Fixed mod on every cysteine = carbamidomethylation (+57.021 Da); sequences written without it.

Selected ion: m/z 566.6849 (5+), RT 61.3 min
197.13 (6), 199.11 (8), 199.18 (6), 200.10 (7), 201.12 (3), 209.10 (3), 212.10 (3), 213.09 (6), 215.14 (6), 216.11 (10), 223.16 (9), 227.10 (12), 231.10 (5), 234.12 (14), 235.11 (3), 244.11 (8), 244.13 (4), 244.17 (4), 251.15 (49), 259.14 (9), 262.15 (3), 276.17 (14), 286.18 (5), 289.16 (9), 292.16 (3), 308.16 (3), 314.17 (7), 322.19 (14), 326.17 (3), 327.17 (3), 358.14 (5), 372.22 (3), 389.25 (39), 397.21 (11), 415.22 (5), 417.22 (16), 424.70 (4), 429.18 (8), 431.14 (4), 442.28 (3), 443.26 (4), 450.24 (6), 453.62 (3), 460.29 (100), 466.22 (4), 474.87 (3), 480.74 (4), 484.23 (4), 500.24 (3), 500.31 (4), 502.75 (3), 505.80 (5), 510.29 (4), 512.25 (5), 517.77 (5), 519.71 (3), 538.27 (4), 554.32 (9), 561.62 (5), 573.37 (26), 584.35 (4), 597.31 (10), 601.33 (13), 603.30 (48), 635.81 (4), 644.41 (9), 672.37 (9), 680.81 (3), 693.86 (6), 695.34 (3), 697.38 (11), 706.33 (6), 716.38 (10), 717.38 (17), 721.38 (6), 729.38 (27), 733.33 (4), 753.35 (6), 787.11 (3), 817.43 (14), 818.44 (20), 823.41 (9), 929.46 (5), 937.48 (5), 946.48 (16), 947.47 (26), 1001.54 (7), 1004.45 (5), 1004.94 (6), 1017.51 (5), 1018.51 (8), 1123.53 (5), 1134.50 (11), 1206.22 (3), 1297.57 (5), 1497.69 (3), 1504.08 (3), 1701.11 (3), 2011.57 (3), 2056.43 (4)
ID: LHAQFPEHYPDNNHKPEMAIALTR
Estimated probability: 99%
Mods: none
Calculated monoisotopic mass: 2828.3817 Da
Mass error: +2.3 ppm
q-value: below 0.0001
Source protein: Mannose-6-phosphate isomerase (mpi, A0A8C4DFI7)
Measured neutral mass: 2828.388 Da
Order taken from the database: L1-H2, P6-E7, P10-K15, P16-M18, T23-R24
Labelled peaks:
223.16 a2+
251.15 b2+
259.14 y2-NH3+
276.17 y2+
286.18 ALT internal
322.19 b3+
358.14 PEM internal
372.22 y3-NH3+
389.25 y3+
429.18 PEMA internal
442.28 y4-H2O+
443.26 y4-NH3+
450.24 b4+
460.29 y4+
480.74 b8++
484.23 HAQF internal
573.37 y5+
597.31 b5+
644.41 y6+
706.33 PDNNHK internal
823.41 b7+
1001.54 y9+
1123.53 b9+

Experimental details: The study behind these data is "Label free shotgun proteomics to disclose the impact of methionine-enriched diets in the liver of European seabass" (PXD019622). The biological source of the sample is Dicentrarchus labrax. The sample: material: liver; time: 85 days of feeding. The digest was prepared with trypsin. Mass spectrometer: Q Exactive.